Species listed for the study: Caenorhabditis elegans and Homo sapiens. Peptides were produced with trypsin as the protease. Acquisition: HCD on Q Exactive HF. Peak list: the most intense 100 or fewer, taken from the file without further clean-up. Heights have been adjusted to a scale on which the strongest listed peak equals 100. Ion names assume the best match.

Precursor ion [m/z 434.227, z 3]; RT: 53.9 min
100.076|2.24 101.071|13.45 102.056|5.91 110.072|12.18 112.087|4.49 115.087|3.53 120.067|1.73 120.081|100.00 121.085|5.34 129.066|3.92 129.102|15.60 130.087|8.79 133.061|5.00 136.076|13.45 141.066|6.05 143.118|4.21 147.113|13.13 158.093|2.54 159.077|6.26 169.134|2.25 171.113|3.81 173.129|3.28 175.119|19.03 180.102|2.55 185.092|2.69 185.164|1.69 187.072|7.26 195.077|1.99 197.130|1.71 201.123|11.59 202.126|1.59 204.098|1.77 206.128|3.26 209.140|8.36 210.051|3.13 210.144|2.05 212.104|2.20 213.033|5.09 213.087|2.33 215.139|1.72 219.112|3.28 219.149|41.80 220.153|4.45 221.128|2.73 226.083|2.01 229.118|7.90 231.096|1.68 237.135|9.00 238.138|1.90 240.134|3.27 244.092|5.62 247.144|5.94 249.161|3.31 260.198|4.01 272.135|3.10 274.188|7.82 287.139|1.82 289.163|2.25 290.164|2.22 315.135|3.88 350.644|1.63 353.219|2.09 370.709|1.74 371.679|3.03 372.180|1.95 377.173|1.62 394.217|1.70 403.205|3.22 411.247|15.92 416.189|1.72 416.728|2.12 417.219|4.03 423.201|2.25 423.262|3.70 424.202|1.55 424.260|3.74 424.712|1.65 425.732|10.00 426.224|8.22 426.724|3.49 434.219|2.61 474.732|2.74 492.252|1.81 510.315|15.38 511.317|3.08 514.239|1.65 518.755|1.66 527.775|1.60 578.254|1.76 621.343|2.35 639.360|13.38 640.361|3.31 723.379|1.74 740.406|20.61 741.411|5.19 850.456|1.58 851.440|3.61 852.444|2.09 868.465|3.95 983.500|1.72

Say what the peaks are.
101.071 (Imm-Q), 102.056 (Imm-E), 110.072 (Imm-H), 112.087 (Imm-R-NH3), 120.081 (Imm-F), 121.085 (Imm-F isotope), 143.118 (int. VA-CO), 158.093 (y1-NH3), 159.077 (int. AD-CO), 171.113 (int. VA), 175.119 (y1), 187.072 (int. AD), 201.123 (int. EV-CO), 202.126 (int. EV-CO isotope), 206.128 (y3^2+), 209.140 (int. VH-CO), 210.144 (int. VH-CO isotope), 213.087 (int. TE-H2O), 219.149 (a2), 220.153 (a2 isotope), 229.118 (int. EV), 231.096 (int. TE), 237.135 (int. VH), 238.138 (int. VH isotope), 244.092 (int. DQ), 247.144 (b2), 274.188 (y2), 370.709 (y6^2+), 394.217 (y3-NH3), 411.247 (y3), 425.732 (y7-H2O^2+), 426.224 (y7-NH3^2+), 426.724 (y7-NH3^2+ isotope), 492.252 (y8^2+), 510.315 (y4), 511.317 (y4 isotope), 514.239 (b9^2+), 518.755 (y9-H2O^2+), 527.775 (y9^2+), 621.343 (y5-H2O), 639.360 (y5), 640.361 (y5 isotope), 723.379 (y6-NH3), 740.406 (y6), 741.411 (y6 isotope), 850.456 (y7-H2O), 851.440 (y7-NH3), 852.444 (y7-NH3 isotope), 868.465 (y7), 983.500 (y8)

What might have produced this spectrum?
FVADQTEVHVR
Assignment confidence: near certain